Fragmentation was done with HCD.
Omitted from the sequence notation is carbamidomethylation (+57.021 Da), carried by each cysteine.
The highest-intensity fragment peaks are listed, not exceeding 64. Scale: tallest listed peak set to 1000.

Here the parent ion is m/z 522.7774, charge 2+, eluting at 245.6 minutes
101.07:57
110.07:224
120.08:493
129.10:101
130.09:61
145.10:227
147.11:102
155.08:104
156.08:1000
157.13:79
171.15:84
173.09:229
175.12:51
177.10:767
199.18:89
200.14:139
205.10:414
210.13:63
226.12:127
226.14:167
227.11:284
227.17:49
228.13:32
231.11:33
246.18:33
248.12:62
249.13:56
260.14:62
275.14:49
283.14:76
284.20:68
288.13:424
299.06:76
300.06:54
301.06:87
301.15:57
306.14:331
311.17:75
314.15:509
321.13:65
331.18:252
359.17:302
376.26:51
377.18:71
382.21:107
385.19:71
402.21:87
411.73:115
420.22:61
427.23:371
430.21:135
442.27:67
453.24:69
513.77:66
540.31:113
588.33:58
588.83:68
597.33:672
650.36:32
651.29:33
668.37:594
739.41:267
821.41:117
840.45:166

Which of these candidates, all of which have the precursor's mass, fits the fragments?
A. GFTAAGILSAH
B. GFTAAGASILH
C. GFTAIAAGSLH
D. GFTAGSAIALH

Chosen: A (GFTAAGILSAH).

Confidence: 99%
Assignments:
m/z 110.07: H immonium
m/z 120.08: F immonium
m/z 145.10: int TA-CO
m/z 155.08: int TA-H2O
m/z 156.08: y1
m/z 173.09: int TA
m/z 177.10: a2
m/z 199.18: int IL-CO
m/z 205.10: b2
m/z 227.11: y2
m/z 227.17: int IL
m/z 231.11: int FT-H2O
m/z 249.13: int FT
m/z 284.20: int GIL
m/z 288.13: b3-H2O
m/z 301.15: int TAAG
m/z 306.14: b3
m/z 314.15: y3
m/z 359.17: b4-H2O
m/z 377.18: b4
m/z 411.73: y9-H2O²⁺
m/z 427.23: y4
m/z 430.21: b5-H2O
m/z 513.77: precursor-H2O²⁺
m/z 540.31: y5
m/z 597.33: y6
m/z 650.36: y7-H2O
m/z 668.37: y7
m/z 739.41: y8
m/z 840.45: y9